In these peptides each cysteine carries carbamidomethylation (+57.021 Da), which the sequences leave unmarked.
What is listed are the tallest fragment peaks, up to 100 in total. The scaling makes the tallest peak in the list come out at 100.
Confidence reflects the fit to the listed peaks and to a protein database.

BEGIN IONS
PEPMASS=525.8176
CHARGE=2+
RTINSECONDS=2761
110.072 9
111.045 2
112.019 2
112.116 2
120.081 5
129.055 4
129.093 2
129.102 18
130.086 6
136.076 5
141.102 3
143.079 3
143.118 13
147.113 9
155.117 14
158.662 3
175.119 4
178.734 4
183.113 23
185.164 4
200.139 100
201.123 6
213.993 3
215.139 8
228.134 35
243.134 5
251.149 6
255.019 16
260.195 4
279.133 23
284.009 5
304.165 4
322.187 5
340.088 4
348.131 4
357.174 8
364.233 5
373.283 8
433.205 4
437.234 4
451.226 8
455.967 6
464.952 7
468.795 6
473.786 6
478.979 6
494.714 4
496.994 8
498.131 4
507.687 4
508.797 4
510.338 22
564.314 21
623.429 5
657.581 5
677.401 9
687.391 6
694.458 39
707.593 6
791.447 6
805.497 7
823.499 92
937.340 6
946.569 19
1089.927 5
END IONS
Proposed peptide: NLEAIHIIK, probability 99%
Elemental formula: C48H83N13O13; Intensity explained: 59%; Bonds covered: 8 of 8; Taxon: Homo sapiens; Precursor neutral mass: 1049.621 Da
Explained peaks:
ion	m/z
a2	200.139
y7	823.499
y6	694.458
b2	228.134
y4	510.338
y1-18	129.102
y1	147.113
Imm-H	110.072
internal EAIH	451.226
internal LE-28	215.139
b3	357.174
y3	373.283
y7-18	805.497
internal IH	251.149
y1-17	130.086
b7	791.447
y8(2+)	468.795
internal AIH	322.187
internal IHI	364.233
internal LE	243.134
y5	623.429
y2	260.195

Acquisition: organism=Homo sapiens. Fragment ions were generated by HCD.